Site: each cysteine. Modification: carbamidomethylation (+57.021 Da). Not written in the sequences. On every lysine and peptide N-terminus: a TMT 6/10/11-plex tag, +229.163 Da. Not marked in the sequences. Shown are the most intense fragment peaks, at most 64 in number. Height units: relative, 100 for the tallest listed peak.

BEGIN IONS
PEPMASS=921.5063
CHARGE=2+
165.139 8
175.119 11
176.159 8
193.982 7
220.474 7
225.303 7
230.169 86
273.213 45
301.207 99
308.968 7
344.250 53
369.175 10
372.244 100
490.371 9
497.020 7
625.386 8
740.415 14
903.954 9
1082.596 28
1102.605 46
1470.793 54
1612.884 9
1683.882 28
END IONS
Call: AAPGVDLTQLLNNMR
Confidence: favoured
Next best: none close
Measured neutral mass: 1840.998 Da
Peak annotations: 175.119 y1, 230.169 cleaved tag, 273.213 a1, 301.207 b1, 344.250 a2, 369.175 internal-PGVD, 372.244 b2, 625.386 b5, 740.415 b6, 1082.596 b9, 1102.605 y9

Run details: The sample comes from Homo sapiens. The peptides come from proteins digested with trypsin.